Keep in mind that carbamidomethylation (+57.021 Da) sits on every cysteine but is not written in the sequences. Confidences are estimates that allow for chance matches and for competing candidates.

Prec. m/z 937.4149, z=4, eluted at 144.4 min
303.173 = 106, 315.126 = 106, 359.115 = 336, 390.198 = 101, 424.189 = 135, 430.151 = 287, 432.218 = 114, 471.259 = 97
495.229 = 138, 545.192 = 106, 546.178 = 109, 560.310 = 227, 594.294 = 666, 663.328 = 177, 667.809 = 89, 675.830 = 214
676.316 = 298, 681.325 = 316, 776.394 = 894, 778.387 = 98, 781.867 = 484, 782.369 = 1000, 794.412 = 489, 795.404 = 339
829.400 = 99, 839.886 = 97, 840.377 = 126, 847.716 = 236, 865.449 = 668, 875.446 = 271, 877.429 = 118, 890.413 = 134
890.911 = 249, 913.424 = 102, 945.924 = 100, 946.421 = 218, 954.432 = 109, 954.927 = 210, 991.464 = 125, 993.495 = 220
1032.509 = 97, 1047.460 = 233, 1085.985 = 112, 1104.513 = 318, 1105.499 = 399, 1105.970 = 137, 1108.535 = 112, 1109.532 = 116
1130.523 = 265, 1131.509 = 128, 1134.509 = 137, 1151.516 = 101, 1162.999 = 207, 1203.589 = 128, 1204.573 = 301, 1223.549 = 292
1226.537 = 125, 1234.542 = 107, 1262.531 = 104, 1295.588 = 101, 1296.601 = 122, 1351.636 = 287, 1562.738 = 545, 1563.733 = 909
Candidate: ASAGHAVSIAQDDAGADDWETDPDFVN[Deamidated]DVSEKEQR
Est. probability: 50%
Next best: ASAGHAVSIAQDDAGADDWETDPDFVNDVSEKEQR picked at isotope +1 5%
Either deamidation, or the instrument picked a heavier isotope.
Observed mass: 3745.630 Da
Explained peaks under the best match:
y2: 303.173
y3: 432.218
y4: 560.310
y6: 776.394
y7: 875.446
y9: 1105.499
y10: 1204.573
y13: 1563.733
y13^2+: 782.369
y14^2+: 839.886
y15^2+: 890.413
y16^2+: 954.927
y19^2+: 1162.999
y22^2+: 1262.531
b5: 424.189
b6: 495.229
b7: 594.294
b8: 681.325
b9: 794.412
b10: 865.449
b11: 993.495
b12: 1108.535
b13: 1223.549
b15: 1351.636
b15^2+: 676.316
y16-18^2+: 945.924
y16-17^2+: 946.421
b8-18: 663.328
b15-17^2+: 667.809
internal-AQD: 315.126
internal-QDD: 359.115
internal-AQDD: 430.151
internal-DDWE: 546.178
y15^2+ 13C: 890.911
b12 13C: 1109.532

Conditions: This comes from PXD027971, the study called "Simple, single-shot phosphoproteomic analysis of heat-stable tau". Organisms in this study: Macaca mulatta and Rattus norvegicus. Sample conditions: material: dorsolateral prefrontal cortex; time: 19.5 years of age; age group: aged, low tau phosphorylation; extract: heat-stable fraction, TiO2 phosphopeptide enrichment. The protein sample was treated with trypsin for digestion. Spectrometer: Q Exactive.